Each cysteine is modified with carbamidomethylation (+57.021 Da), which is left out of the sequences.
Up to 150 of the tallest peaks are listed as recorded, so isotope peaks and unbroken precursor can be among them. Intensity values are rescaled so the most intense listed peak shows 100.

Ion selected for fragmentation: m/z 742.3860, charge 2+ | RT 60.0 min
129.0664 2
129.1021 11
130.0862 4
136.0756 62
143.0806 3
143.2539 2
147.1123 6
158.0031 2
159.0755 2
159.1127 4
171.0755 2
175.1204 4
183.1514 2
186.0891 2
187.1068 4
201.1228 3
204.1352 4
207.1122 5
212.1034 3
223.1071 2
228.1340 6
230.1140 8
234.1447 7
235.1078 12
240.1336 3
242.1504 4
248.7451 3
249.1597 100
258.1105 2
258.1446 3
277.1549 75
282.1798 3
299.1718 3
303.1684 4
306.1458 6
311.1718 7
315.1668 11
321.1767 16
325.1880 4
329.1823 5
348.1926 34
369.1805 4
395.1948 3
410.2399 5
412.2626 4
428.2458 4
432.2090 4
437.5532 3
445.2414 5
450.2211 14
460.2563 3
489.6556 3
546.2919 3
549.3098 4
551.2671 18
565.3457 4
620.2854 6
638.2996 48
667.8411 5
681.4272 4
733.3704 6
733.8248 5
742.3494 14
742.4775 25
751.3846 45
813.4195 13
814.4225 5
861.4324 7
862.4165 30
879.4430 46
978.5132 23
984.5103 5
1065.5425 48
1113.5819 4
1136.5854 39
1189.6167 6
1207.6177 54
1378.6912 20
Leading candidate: LYAASVQLSTESSK [high, 99%]
Modifications: none; Formula: C64H106N16O24; Calculated mass: 1482.7566 Da; Precursor mass error: +0.6 ppm; Share of listed intensity explained: 81%; Backbone bonds with an ion: 12 of 13; Observed mass: 1482.757 Da; Order taken from the database: L1-Y2
What each peak is:
ion	m/z
y1	147.11
y2	234.14
y3	321.18
y4	450.22
y5	551.27
y6	638.30
y7	751.38
y8	879.44
y9	978.51
y10	1065.54
y11	1136.59
y12	1207.62
b2	277.15
b3	348.19
y1-H2O	129.10
y1-NH3	130.09
y3-H2O	303.17
y4-H2O	432.21
y6-H2O	620.29
y8-H2O	861.43
y8-NH3	862.42
y12-H2O	1189.62
a2	249.16
internal AA	143.08
internal AS	159.08
internal SV-CO	159.11
internal SV	187.11
internal LS	201.12
internal YA-CO	207.11
internal AAS-H2O	212.10
internal VQ	228.13
internal AAS	230.11
internal YA	235.11
internal ASV-H2O	240.13
internal QL	242.15
internal ASV	258.14
internal YAA	306.15
internal QLS-H2O	311.17
internal SVQ	315.17
internal QLS	329.18
Y immonium	136.08

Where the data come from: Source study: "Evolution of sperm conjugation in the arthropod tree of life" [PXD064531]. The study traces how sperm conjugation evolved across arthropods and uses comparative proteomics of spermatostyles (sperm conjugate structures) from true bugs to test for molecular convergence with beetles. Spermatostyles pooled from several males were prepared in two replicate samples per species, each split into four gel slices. Peptides were generated by digestion with trypsin. MS/MS acquired on Orbitrap Fusion Lumos.